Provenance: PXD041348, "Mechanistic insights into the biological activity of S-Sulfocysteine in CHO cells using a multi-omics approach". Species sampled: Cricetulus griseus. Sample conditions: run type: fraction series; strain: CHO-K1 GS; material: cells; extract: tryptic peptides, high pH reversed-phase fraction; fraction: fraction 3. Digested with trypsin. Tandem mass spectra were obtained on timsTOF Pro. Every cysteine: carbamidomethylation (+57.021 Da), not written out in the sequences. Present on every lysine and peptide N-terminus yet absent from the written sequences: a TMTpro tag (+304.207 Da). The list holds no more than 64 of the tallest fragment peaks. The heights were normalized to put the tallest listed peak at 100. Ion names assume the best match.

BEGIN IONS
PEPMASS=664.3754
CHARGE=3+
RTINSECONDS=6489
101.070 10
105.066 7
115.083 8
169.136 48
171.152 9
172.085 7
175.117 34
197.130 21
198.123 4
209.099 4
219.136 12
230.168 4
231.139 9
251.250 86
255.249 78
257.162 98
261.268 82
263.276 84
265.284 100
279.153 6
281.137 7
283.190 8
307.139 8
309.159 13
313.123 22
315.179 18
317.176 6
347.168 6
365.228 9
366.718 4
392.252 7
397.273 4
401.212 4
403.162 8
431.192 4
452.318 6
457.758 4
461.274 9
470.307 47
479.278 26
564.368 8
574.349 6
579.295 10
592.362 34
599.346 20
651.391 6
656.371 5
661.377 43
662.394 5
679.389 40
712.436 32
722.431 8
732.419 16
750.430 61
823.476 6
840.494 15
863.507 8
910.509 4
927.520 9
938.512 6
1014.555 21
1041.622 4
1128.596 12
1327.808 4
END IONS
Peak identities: 101.070 [imm(Q)], 175.117 [y1], 197.130 [int(PV)], 257.162 [y2-NH3], 392.252 [b1], 461.274 [b2-H2O], 470.307 [y4], 479.278 [b2], 564.368 [a3], 574.349 [b3-H2O], 592.362 [b3], 599.346 [y5], 661.377 [b4-H2O], 679.389 [b4], 712.436 [y6], 722.431 [a5], 732.419 [b5-H2O], 750.430 [b5], 823.476 [y7-NH3], 840.494 [y7], 863.507 [b6], 910.509 [y8-NH3], 927.520 [y8], 1014.555 [y9], 1128.596 [y10]
Top hit: SSISALNSSQLEPVVR, very high
PTMs: only the fixed ones
Chemical formula: C79[13C]7H148N22[15N]2O29
Calculated mass: 1990.1020 Da
Explained intensity: 45%
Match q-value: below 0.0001
From protein: Dedicator of cytokinesis 7 (Dock7, A0A8C2MF64)
Taxon: Cricetulus griseus
Order not fixed by the main ion series: P13-V15